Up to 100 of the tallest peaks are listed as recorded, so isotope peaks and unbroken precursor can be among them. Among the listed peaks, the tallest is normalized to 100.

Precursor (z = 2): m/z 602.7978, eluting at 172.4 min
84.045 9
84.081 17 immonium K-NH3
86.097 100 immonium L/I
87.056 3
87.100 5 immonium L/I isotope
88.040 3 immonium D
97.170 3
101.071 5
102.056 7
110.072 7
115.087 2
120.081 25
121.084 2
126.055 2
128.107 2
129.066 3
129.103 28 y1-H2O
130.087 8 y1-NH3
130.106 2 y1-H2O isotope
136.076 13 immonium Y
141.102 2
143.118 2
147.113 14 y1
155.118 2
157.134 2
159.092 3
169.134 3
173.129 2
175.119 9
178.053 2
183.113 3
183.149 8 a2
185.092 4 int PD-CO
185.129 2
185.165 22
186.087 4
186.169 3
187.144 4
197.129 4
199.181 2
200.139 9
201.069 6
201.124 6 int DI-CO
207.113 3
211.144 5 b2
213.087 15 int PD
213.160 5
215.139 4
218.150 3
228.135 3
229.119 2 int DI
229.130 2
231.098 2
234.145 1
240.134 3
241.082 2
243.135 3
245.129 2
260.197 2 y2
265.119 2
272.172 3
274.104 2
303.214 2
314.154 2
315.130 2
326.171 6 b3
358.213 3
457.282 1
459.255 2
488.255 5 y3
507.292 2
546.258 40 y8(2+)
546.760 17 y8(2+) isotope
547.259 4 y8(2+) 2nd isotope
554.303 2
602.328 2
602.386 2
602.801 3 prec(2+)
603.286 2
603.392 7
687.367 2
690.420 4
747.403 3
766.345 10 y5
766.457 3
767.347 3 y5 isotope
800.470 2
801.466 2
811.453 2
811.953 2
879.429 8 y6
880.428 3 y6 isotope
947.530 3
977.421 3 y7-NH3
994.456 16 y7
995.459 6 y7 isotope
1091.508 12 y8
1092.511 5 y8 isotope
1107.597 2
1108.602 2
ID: IPDIYDC[+125.0477]IK
Match confidence: 99%
Modifications: N-ethylmaleimide on C7
Monoisotopic mass: 1203.5846 Da
Bond coverage: 7 of 8
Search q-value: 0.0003
Organism: Drosophila melanogaster

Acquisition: The sample comes from Drosophila melanogaster. Sample details: strain: S2R+; material: cells; genotype: control knockdown (lacZ dsRNA). Digested with trypsin. Note that the data were acquired on Q Exactive Plus with HCD fragmentation.